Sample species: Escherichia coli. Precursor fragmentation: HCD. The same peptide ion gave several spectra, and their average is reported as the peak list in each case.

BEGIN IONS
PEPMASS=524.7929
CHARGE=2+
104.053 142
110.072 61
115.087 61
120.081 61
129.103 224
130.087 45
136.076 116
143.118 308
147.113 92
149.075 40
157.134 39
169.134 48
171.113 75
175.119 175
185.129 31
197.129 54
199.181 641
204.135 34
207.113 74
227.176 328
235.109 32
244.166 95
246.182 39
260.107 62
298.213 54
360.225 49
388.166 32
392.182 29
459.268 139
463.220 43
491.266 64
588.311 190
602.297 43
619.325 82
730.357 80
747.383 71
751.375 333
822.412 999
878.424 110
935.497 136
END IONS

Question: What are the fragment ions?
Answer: 175.119: y1, 459.268: y4, 588.311: y5, 751.375: y6, 822.412: y7, 935.497: y8, 227.176: b2, 298.213: b3, 199.181: a2, 143.118: int. AV-CO, 157.134: int. LA-CO, 171.113: int. AV, 185.129: int. LA, 207.113: int. AY-CO, 235.109: int. AY, 136.076: imm(Y)

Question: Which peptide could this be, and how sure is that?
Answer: LLAYENAVR [almost certain]